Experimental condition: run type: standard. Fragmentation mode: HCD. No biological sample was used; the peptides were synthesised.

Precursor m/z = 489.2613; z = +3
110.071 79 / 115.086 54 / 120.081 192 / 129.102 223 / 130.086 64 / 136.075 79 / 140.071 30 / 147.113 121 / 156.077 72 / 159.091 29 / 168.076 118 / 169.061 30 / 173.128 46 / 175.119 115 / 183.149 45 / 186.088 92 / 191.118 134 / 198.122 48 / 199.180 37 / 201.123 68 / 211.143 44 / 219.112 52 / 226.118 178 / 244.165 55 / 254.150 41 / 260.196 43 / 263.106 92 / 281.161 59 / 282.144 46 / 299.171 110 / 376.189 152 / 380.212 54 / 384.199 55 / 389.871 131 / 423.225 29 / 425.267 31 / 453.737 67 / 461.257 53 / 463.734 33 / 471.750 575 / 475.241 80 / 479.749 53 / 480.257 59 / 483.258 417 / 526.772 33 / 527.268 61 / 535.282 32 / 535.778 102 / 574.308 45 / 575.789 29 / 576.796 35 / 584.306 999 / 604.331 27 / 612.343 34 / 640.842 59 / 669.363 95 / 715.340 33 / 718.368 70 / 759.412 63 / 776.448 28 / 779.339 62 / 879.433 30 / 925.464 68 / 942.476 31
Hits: {"QGIPQPLSGPC(+57.02)RR": "99%"}
PTMs: carbamidomethylation on C11
Explained intensity: 59%
Cleavages seen: 7 of 12
Neutral mass: 1464.762 Da
Ion assignments:
| m/z | ion |
|---|---|
| 168.076 | b2-H2O |
| 169.061 | b2-NH3 |
| 173.128 | int. LS-CO |
| 175.119 | y1 |
| 183.149 | int. IP-CO |
| 186.088 | b2 |
| 198.122 | int. PQ-CO |
| 201.123 | int. LS |
| 211.143 | int. IP |
| 226.118 | int. PQ |
| 281.161 | b3-H2O |
| 282.144 | b3-NH3 |
| 299.171 | b3 |
| 389.871 | y10^3+ |
| 423.225 | y7^2+ |
| 471.750 | y8^2+ |
| 483.258 | precursor-H2O^3+ |
| 526.772 | y9-H2O^2+ |
| 527.268 | y9-NH3^2+ |
| 535.778 | y9^2+ |
| 575.789 | y10-NH3^2+ |
| 584.306 | y10^2+ |
| 640.842 | y11^2+ |
| 669.363 | y12^2+ |
| 715.340 | y6-NH3 |
| 925.464 | y8-NH3 |